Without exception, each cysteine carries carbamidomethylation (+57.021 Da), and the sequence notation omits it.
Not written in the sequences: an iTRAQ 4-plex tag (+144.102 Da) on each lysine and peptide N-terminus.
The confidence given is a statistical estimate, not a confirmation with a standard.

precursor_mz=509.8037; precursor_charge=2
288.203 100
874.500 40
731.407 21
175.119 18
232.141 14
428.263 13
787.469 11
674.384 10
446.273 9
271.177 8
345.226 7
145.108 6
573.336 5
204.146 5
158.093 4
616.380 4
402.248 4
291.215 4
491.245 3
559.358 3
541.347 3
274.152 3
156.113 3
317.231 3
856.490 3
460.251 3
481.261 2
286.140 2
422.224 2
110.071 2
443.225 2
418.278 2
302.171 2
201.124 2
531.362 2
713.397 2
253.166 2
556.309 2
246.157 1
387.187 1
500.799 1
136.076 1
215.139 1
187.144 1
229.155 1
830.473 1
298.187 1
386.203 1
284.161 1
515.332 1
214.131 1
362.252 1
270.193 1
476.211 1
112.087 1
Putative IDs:
#1 SLTLGDLR (99%)
Modified residues: only the fixed ones; Elemental formula: C41[13C]3H79N12[15N]O14; Calculated mass: 1017.5940 Da; Precursor mass error: -1.2 ppm; Matched intensity: 76%; Bonds covered: 7 of 7; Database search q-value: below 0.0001; Species: Mus musculus; Observed mass: 1017.593 Da; Residues whose order the peaks leave open: none
Interpreted peaks: 288.203 y2; 731.407 b6; 175.119 y1; 232.141 b1; 428.263 b3-18; 787.469 y7; 674.384 y6; 446.273 b3; 271.177 y2-17; 345.226 b2; 145.108 intact tag; 573.336 y5; 204.146 a1; 158.093 y1-17; 616.380 b5; 559.358 b4; 541.347 b4-18; 317.231 a2; 460.251 y4; 286.140 internal-LGD; 443.225 y4-17; 418.278 a3; 531.362 a4; 713.397 b6-18; 556.309 y5-17; 387.187 internal-TLGD; 500.799 prec-18^2; 215.139 internal-LT; 187.144 internal-LT-28; 386.203 y3-17; 270.193 y2-18; 112.087 immonium R-17

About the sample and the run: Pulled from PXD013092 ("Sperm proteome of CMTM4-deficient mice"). Sample species: Mus musculus. Experimental condition: material: sperm; itraq mix: Cmtm4 knockout and wild type. The proteins underwent trypsin digestion. Mass spectrometer used: Q Exactive.